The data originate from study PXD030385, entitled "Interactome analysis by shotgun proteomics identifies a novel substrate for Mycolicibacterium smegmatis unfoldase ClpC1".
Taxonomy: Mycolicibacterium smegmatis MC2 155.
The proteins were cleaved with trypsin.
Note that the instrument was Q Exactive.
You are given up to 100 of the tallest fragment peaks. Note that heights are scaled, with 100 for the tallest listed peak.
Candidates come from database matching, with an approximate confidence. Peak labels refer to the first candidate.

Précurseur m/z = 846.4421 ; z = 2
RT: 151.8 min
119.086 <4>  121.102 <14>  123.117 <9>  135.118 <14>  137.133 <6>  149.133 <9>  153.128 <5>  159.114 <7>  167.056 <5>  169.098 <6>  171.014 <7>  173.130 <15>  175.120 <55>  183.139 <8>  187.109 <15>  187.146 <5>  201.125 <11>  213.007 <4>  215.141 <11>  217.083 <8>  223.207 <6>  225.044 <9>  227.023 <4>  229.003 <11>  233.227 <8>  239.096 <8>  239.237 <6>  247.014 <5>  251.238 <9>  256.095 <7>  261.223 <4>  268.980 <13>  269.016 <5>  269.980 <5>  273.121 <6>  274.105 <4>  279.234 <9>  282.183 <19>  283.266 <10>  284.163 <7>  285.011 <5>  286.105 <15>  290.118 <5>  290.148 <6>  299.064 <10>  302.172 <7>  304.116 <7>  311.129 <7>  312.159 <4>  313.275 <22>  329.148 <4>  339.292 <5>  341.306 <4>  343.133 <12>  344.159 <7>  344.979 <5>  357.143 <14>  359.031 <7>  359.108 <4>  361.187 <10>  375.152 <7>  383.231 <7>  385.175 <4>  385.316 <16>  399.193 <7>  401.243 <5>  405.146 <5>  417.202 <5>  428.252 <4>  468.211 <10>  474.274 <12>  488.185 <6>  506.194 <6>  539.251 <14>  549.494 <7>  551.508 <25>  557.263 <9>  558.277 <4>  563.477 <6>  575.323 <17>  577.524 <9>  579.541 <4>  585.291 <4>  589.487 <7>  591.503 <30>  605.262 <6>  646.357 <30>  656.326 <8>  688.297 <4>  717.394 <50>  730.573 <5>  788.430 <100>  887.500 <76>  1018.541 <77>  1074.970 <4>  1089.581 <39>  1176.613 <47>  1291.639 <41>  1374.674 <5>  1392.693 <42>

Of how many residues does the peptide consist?
It contains 17 residues.

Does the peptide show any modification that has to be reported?
No reportable modification.

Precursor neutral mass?
Taking the proton mass 1.00728 off the m/z and then multiplying by 2 gives 1690.870 Da.

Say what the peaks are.
175.120  y1
290.148  y2
361.187  y3
474.274  y4
575.323  y5
646.357  y6
717.394  y7
788.430  y8
887.500  y9
1018.541  y10
1089.581  y11
1176.613  y12
1291.639  y13
1392.693  y14
187.109  b2
401.243  b4
273.121  y2-NH3
344.159  y3-NH3
1374.674  y14-H2O
169.098  b2-H2O
282.183  b3-H2O
383.231  b4-H2O
585.291  b6-H2O
656.326  b7-H2O
159.114  a2
173.130  internal-SI-CO
187.146  internal-IT-CO
201.125  internal-SI
215.141  internal-IT
217.083  internal-TD
256.095  internal-DSA-H2O
274.105  internal-DSA
284.163  internal-SIT-H2O
286.105  internal-TDS-H2O
290.118  internal-SAM
302.172  internal-SIT
304.116  internal-TDS
375.152  internal-TDSA
405.146  internal-DSAM
417.202  internal-SITD

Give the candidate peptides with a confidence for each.
VSITDSAMVAAATLADR
Conf.: 99%

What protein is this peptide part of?
ATP-dependent Clp protease ATP-binding subunit ClpC1 (clpC1, A0R574), residues 372 to 388.

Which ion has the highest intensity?
That peak, m/z 788.430, is y8: the last 8 residues (AAATLADR), charge 1+.